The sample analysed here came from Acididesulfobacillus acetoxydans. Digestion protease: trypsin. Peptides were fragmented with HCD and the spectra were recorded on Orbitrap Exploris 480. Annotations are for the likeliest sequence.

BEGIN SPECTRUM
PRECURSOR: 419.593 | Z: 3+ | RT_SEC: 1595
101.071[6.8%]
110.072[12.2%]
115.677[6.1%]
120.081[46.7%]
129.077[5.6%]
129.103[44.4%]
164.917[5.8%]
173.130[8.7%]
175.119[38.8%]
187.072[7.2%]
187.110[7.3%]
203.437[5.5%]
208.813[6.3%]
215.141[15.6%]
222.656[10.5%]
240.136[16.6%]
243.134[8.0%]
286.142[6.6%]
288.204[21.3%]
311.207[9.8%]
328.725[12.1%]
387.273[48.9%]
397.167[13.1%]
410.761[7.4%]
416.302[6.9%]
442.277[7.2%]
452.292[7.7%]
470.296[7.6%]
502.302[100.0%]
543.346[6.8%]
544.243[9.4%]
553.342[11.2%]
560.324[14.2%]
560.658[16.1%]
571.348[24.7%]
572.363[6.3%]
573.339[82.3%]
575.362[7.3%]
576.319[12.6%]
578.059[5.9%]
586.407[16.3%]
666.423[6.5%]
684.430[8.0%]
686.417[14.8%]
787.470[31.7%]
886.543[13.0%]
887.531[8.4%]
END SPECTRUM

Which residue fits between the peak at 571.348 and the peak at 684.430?
Difference 113.082, in line with leucine or isoleucine (L/I) (residue mass 113.084).

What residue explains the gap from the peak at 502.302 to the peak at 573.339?
The residue mass of alanine (A) is 71.037, which matches the gap of 71.037.

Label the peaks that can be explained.
175.119 (y1 +R); 288.204 (y2 +L); 387.273 (y3 +V); 502.302 (y4 +D); 573.339 (y5 +A); 686.417 (y6 +L); 787.470 (y7 +T); 886.543 (y8 +V); 243.134 (b2 +LE); 470.296 (b4 +KV); 571.348 (b5 +T); 684.430 (b6 +L); 452.292 (b4-H2O); 553.342 (b5-H2O); 666.423 (b6-H2O); 215.141 (a2); 187.072 (int AD); 286.142 (int ADV)

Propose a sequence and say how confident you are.
LEKVTLADVLR [99%]

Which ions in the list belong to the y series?
y1, y2, y3, y4, y5, y6, y7 and y8.

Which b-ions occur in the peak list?
b2, b4, b5 and b6.